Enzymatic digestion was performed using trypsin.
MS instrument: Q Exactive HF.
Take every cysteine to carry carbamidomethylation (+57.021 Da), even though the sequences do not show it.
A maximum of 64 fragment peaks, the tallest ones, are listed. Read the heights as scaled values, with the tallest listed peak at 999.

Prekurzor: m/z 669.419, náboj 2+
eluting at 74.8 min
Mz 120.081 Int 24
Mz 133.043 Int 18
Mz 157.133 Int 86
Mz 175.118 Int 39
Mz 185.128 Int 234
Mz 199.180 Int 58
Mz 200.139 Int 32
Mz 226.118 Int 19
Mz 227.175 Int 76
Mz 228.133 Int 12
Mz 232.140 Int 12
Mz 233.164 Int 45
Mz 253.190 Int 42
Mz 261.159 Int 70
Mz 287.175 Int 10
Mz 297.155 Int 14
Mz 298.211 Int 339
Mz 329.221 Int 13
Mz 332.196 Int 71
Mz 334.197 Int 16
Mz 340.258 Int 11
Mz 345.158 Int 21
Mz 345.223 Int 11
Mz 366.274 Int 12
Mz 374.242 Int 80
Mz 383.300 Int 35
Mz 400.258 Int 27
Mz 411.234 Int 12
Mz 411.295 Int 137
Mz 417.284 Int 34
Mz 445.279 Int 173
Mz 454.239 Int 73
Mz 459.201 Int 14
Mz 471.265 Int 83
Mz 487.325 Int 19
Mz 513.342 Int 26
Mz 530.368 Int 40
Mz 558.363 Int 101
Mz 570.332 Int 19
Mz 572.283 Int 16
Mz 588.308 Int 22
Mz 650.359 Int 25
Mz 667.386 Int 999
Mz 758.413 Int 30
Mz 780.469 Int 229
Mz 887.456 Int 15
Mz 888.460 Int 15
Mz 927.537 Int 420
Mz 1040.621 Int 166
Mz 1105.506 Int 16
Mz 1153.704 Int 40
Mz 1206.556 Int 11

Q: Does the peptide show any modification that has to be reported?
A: No modifications to list.

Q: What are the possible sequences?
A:
- AIIIFIPVPQAR (confident)

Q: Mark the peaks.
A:
- y1, 175.118
- y4, 471.265
- y5, 570.332
- y6, 667.386
- y6++, 334.197
- y7, 780.469
- y8, 927.537
- y9, 1040.621
- y10, 1153.704
- b2, 185.128
- b3, 298.211
- b4, 411.295
- b5, 558.363
- y4-NH3, 454.239
- y6-NH3, 650.359
- a2, 157.133
- a4, 383.300
- a5, 530.368
- II-CO internal, 199.180
- PQ internal, 226.118
- II internal, 227.175
- IF-CO internal, 233.164
- IF internal, 261.159
- PQA internal, 297.155
- III internal, 340.258
- IIF internal, 374.242
- IIIF internal, 487.325
- Imm-F, 120.081